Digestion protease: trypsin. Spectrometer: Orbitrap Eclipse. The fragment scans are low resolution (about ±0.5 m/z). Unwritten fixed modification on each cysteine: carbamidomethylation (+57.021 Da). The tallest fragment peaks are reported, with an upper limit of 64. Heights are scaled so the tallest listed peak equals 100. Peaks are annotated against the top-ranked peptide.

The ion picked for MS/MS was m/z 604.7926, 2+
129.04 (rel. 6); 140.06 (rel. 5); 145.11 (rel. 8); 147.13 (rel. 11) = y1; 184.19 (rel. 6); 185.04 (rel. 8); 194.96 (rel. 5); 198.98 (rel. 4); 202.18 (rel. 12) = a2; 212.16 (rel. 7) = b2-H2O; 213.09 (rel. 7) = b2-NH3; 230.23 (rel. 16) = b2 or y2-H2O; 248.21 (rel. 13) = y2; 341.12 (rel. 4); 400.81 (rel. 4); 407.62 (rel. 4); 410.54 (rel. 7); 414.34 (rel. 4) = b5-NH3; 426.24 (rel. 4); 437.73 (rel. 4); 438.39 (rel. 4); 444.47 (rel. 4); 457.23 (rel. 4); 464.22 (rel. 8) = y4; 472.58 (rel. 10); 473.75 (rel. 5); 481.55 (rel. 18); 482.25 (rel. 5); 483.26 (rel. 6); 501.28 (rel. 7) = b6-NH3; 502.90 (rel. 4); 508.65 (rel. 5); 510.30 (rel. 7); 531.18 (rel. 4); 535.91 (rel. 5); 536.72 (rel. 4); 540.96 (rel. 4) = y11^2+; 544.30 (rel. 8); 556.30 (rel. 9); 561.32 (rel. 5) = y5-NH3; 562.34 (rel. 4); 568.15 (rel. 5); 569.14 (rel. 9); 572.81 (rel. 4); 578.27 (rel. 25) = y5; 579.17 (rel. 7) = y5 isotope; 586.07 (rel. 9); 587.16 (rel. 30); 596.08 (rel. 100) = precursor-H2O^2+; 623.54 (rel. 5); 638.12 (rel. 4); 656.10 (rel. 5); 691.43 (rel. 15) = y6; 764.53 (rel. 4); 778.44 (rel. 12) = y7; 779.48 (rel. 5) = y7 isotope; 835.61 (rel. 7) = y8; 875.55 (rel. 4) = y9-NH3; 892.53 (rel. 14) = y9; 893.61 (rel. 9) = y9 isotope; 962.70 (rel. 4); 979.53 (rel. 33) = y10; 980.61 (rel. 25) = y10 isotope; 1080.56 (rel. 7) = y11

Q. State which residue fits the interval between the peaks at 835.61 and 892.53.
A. The gap is 56.92, which matches glycine (G), residue mass 57.02.

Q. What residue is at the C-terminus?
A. K, that is, lysine.

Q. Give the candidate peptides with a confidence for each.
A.
  QTSGGSLNSETK	99%

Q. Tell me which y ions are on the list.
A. y1, y2, y4, y5, y6, y7, y8, y9, y10 and y11.

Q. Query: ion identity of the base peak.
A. Peak at m/z 596.08, assigned precursor-H2O^2+: the whole peptide after loss of water.

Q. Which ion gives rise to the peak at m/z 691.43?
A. Peak at m/z 691.43, assigned y6: the last 6 residues (LNSETK), charge 1+.